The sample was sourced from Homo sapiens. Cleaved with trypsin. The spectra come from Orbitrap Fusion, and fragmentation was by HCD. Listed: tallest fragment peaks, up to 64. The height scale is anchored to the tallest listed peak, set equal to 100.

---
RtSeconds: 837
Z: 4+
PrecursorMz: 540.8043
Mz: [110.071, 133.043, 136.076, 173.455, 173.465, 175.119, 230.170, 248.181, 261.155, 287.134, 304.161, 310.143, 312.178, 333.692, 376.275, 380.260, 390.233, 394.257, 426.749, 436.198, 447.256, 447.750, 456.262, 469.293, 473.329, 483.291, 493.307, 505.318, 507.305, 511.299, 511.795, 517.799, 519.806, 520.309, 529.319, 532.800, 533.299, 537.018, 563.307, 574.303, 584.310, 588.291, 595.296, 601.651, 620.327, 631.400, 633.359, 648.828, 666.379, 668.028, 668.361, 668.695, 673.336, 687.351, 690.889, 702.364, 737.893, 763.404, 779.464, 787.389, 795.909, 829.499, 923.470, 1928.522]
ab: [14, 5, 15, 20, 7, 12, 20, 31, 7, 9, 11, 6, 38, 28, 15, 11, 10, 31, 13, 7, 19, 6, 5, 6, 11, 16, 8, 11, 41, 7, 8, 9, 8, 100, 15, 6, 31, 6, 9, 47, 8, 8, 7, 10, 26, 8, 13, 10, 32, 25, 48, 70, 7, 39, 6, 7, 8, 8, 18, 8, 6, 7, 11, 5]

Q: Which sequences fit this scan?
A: [TMT6plex]-K[TMT6plex]AEPEPMREEEK[TMT6plex], very high, 99%

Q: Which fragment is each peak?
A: y(1) +K[TMT6plex] at 376.275, y(2) +E at 505.318, y(4) +EE at 763.404, y(7)^2 +PMR at 574.303, y(9)^2 +PE at 687.351, y(11)^2 +AE at 787.389, b(3)^2 +[TMT6plex]-K[TMT6plex]AE at 394.257, b(5)^2 +PE at 507.305, b(8)-NH3^2 at 690.889, cleaved tag at 230.170

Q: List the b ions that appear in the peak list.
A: b3 and b5.